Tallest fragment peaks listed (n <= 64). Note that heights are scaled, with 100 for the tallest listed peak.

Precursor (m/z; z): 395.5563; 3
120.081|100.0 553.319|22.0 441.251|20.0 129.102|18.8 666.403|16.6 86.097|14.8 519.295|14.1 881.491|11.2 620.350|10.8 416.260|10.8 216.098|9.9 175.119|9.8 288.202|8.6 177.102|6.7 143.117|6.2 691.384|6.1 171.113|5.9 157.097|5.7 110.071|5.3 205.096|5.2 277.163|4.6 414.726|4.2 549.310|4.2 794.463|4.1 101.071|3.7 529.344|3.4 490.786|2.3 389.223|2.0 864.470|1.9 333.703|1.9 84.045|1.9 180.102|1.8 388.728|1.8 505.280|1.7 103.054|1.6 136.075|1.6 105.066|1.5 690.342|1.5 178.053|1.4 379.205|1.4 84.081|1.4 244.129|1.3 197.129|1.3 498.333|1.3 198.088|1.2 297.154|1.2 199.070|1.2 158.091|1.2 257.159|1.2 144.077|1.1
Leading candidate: FGVSQLHQLR - confident
Modified residues: none
Share of listed intensity explained: 83%
Source protein: ATP-dependent DNA helicase RecG (RAM_08900, A0A9R0NTF6)
Protein's organism: Amycolatopsis mediterranei
Peaks accounted for:
120.081|100.0[imm. F] 553.319|22.0[y4] 441.251|20.0[y7^2+] 129.102|18.8[int GV-CO] 666.403|16.6[y5] 86.097|14.8[imm. L/I] 519.295|14.1[y9^2+] 881.491|11.2[y7] 620.350|10.8[none] 416.260|10.8[y3] 216.098|9.9[int SQ] 175.119|9.8[y1] 288.202|8.6[y2] 177.102|6.7[a2] 143.117|6.2[none] 691.384|6.1[none] 171.113|5.9[none] 157.097|5.7[int GV] 110.071|5.3[imm. H] 205.096|5.2[b2] 277.163|4.6[y4^2+] 414.726|4.2[none] 549.310|4.2[none] 794.463|4.1[y6] 101.071|3.7[imm. Q] 529.344|3.4[none] 490.786|2.3[y8^2+] 389.223|2.0[y6-NH3^2+] 864.470|1.9[y7-NH3] 333.703|1.9[y5^2+] 84.045|1.9[imm. Q-NH3] 180.102|1.8[none] 388.728|1.8[none] 505.280|1.7[none] 103.054|1.6[none] 136.075|1.6[none] 105.066|1.5[none] 690.342|1.5[none] 178.053|1.4[none] 379.205|1.4[none] 84.081|1.4[none] 244.129|1.3[int GVS] 197.129|1.3[none] 498.333|1.3[none] 198.088|1.2[int SQ-H2O] 297.154|1.2[none] 199.070|1.2[none] 158.091|1.2[y1-NH3] 257.159|1.2[none] 144.077|1.1[none]
Probably co-isolated: VAAGLFGR (2+, m/z 395.73): b2 171.113, y3 379.205, y5 549.310, y6 620.350, y7 691.384

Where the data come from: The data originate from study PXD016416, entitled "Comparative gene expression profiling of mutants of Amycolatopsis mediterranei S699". The origin of the sample is Amycolatopsis mediterranei S699. The enzyme used for digestion was trypsin. The mass spectrometer used for acquisition was Q Exactive.